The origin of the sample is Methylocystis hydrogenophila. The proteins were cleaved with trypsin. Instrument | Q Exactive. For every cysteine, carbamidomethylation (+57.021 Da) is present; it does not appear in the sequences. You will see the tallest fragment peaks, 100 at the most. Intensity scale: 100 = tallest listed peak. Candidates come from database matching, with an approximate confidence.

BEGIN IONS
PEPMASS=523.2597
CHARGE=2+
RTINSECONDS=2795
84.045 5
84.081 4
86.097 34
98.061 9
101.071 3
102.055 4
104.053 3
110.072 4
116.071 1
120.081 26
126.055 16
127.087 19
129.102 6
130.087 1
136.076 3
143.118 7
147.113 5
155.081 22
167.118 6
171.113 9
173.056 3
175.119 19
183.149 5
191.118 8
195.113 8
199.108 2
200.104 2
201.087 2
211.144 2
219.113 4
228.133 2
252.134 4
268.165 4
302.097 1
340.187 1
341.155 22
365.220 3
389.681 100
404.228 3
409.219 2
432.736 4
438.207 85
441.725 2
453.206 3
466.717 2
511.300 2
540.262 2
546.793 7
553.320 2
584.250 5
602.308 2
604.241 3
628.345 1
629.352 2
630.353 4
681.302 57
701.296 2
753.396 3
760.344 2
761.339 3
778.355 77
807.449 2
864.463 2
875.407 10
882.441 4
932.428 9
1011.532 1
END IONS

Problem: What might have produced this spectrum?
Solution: LGPPPMYDR
Certainty: 99%

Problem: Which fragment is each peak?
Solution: 86.10 [imm. L/I], 104.05 [imm. M], 127.09 [internal GP-CO], 136.08 [imm. Y], 143.12 [a2], 155.08 [internal GP], 167.12 [internal PP-CO], 171.11 [b2], 175.12 [y1], 195.11 [internal PP], 252.13 [internal GPP], 268.17 [b3], 341.16 [y5²⁺], 365.22 [b4], 389.68 [y6²⁺], 438.21 [y7²⁺], 453.21 [y3], 466.72 [y8²⁺], 584.25 [y4], 604.24 [internal PPMYD], 681.30 [y5], 701.30 [internal PPPMYD], 760.34 [y6-H2O], 778.36 [y6], 875.41 [y7], 932.43 [y8]
Probable co-eluting peptide: QAVQMFGPAQHGVAK (3+, m/z 523.60): 147.11 [y1], 200.10 [b2], 511.30 [y5], 807.45 [y8], 864.46 [y9], 1011.53 [y10]